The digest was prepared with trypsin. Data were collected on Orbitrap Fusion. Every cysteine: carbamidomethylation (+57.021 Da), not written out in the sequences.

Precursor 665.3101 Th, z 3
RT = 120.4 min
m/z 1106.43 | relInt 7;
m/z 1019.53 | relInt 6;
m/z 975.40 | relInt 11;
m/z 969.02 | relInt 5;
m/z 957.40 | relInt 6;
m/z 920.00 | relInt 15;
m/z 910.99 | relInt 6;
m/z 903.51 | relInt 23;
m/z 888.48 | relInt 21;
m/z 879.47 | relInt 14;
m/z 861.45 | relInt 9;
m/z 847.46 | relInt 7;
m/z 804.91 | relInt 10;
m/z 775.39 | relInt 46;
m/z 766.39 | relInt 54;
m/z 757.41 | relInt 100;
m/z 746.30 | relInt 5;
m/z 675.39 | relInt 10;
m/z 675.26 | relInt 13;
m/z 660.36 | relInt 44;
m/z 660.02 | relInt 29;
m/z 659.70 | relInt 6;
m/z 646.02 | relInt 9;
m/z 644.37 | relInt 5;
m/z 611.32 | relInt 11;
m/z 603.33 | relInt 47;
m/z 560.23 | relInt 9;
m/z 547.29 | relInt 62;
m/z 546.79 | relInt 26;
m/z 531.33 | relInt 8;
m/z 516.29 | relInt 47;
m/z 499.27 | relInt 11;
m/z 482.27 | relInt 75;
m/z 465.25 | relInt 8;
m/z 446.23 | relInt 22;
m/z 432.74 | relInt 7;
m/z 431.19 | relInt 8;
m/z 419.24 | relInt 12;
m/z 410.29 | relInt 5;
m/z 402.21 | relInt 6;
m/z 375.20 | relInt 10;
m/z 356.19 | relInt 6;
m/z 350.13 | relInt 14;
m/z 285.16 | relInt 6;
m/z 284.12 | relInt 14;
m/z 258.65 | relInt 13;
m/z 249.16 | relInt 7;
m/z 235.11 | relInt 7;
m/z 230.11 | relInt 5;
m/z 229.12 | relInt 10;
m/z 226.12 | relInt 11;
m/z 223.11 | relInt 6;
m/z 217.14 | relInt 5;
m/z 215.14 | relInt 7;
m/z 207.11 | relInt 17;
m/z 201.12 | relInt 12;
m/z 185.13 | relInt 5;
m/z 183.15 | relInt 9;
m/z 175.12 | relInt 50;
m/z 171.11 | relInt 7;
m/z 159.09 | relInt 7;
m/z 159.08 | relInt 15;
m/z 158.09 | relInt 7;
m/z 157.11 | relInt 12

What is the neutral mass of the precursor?
Subtract 1.00728 from the m/z and multiply the result by 3: 1992.908 Da.

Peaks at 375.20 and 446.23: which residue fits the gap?
Gap 71.03: alanine (A), residue mass 71.04.

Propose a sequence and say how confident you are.
1. TGAPGEFEDAMLDITAAER, probability 99%

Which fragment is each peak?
{"y1-H2O": 157.11, "y1-NH3": 158.09, "b2": 159.08, "y1": 175.12, "int. GAP": 226.12, "b3": 230.11, "int. PGE": 284.12, "y3": 375.20, "int. PGEF": 431.19, "y4": 446.23, "y5": 547.29, "int. PGEFE": 560.23, "y6": 660.36, "int. PGEFED": 675.26, "y7": 775.39, "y8": 888.48, "b10-H2O": 957.40, "b10": 975.40, "y9": 1019.53, "b11": 1106.43}
Apparently also in the isolation window: GLNAQWTDGGLLYSPPFR, 3+, precursor 664.67. Ions: b2 171.11, b3 285.16, b4 356.19, y3 419.24, y4 516.29, y5 603.33, y6 766.39, y7 879.47